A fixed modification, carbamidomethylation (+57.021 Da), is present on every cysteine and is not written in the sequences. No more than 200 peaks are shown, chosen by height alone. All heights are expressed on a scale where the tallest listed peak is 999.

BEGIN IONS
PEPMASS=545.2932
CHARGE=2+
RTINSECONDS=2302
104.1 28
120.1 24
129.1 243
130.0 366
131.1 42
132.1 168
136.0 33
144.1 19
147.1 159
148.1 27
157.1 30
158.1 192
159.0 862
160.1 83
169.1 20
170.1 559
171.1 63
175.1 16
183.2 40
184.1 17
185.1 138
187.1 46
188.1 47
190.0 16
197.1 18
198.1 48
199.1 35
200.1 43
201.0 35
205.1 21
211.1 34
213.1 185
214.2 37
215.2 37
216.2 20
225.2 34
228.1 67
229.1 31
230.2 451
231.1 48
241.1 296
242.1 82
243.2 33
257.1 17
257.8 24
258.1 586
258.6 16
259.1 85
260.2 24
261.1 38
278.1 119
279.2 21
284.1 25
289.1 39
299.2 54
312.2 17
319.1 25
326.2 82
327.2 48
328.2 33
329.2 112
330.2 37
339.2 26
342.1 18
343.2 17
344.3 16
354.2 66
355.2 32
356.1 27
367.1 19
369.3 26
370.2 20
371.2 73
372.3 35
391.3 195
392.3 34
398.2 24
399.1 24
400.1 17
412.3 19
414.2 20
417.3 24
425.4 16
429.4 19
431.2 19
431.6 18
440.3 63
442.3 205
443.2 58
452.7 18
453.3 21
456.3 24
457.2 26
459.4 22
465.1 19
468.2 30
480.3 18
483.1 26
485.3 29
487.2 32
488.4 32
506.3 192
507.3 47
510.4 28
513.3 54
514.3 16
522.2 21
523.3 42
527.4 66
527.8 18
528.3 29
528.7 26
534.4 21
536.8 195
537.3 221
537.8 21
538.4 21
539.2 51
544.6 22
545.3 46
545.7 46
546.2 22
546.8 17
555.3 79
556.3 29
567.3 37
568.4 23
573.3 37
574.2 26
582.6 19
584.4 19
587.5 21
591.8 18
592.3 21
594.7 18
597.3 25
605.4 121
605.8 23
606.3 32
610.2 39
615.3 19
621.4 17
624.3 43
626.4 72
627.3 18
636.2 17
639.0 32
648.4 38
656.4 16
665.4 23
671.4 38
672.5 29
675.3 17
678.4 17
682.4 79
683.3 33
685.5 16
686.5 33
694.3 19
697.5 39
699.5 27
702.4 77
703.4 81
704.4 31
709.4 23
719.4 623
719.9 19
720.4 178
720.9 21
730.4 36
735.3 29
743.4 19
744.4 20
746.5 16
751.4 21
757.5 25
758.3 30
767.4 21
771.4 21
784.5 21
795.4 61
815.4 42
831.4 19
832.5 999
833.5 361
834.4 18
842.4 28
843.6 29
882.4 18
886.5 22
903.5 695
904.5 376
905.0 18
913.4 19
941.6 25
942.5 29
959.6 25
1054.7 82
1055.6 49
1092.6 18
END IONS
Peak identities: 832.5: y7, 903.5: y8, 719.4: y6, 258.1: b2, 230.2: a2, 904.5: y8 M+1, 833.5: y7 M+1, 241.1: b2-NH3, 129.1: y1-H2O, 391.3: y3, 506.3: y4, 147.1: y1, 605.4: y5, 278.1: y2, 682.4: b6-NH3, 702.4: y6-NH3, 371.2: b3, 795.4: b7-NH3, 507.3: y4 M+1, 815.4: y7-NH3, 261.1: y2-NH3, 392.3: y3 M+1, 683.3: b6-NH3 M+1, 485.3: b4, 104.1: imm M, 886.5: y8-NH3
Proposed peptide: WAINVDLMK 0.99
PTMs: none | Formula: C50H80N12O13S | Error: +2.7 ppm | Share of listed intensity explained: 42% | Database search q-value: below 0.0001 | From protein: Elongation factor 2 (fusA, A9A4F5) | Neutral mass: 1088.572 Da | Residues whose order the peaks leave open: none

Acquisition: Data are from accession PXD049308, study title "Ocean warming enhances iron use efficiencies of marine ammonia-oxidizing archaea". This sample is of Nitrosopumilus maritimus SCM1 origin. Experimental condition: strain: SCM1; material: whole cells; medium: trace metal clean medium with 1 mM ammonia. Enzyme: trypsin. Data acquired on Orbitrap Fusion. MS2 resolution: low (0.5 m/z tolerance).